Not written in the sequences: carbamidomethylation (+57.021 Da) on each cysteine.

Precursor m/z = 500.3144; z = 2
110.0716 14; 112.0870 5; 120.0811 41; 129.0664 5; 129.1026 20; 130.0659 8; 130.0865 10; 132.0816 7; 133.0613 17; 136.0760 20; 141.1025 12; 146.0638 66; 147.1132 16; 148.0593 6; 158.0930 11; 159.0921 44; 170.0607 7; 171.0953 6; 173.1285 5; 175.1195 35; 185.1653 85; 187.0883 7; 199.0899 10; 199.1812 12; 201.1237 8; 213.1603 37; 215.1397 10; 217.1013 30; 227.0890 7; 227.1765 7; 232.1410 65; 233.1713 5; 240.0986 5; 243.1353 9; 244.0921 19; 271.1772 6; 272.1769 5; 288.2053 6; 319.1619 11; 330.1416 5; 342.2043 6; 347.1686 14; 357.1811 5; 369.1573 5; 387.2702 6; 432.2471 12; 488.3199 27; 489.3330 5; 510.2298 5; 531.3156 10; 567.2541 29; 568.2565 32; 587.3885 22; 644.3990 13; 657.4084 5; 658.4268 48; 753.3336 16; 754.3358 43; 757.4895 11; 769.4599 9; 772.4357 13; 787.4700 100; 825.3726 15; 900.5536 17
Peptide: VLEAVTVLR - 99%
Formula: C45H82N12O13
Calculated monoisotopic mass: 998.6124 Da
Bonds covered: 8 of 8
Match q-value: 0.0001
Precursor neutral mass: 998.614 Da
Order not fixed by the main ion series: none
Assigned peaks:
imm R-NH3 112.09
y1-NH3 158.09
y1 175.12
a2 185.17
b2 213.16
y2-NH3 271.18
y2 288.21
b3 342.20
y3 387.27
y4 488.32
y5 587.39
y6 658.43
y7-H2O 769.46
y7 787.47
y8 900.55

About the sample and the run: The origin of the sample is Bombyx mori. Sample details: material: whole animal; time: pupa, day 3 post-pupation; stage: pupa. Protease: trypsin. For these measurements the instrument was Orbitrap Exploris 480 and fragmentation was done by HCD.